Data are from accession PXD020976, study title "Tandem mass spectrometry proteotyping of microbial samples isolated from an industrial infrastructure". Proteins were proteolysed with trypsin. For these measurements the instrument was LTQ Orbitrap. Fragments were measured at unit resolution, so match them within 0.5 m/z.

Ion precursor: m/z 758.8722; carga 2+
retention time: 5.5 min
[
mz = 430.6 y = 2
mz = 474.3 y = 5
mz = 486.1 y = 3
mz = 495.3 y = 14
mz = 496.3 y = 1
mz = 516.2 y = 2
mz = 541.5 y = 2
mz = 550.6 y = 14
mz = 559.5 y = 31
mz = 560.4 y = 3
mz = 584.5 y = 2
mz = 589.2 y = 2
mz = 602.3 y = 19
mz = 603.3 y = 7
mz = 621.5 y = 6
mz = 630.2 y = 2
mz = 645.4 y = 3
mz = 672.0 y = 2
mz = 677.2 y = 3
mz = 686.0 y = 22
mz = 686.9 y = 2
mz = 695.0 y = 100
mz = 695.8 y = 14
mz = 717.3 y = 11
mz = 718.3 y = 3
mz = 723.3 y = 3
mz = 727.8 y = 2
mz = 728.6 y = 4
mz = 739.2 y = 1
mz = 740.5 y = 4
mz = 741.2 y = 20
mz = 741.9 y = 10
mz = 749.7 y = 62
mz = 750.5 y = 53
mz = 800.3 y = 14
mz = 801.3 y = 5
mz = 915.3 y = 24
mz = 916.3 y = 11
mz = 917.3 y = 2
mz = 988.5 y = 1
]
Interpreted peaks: y5 (602.3), y6 +D (717.3), y9++ +ERD (559.5), y11++ +GD (645.4), b7 (800.3), b8 +D (915.3), b12++ (686.0), parent-H2O++ (749.7), y5 isotope (603.3), y6 isotope (718.3), b7 isotope (801.3), b8 isotope (916.3)
Call: VQGDERDDGLREK (99%)
PTMs: none
Monoisotopic mass: 1515.7277 Da
Precursor error: +1.4 ppm
Explained intensity: 43%
Bond coverage: 5 of 12
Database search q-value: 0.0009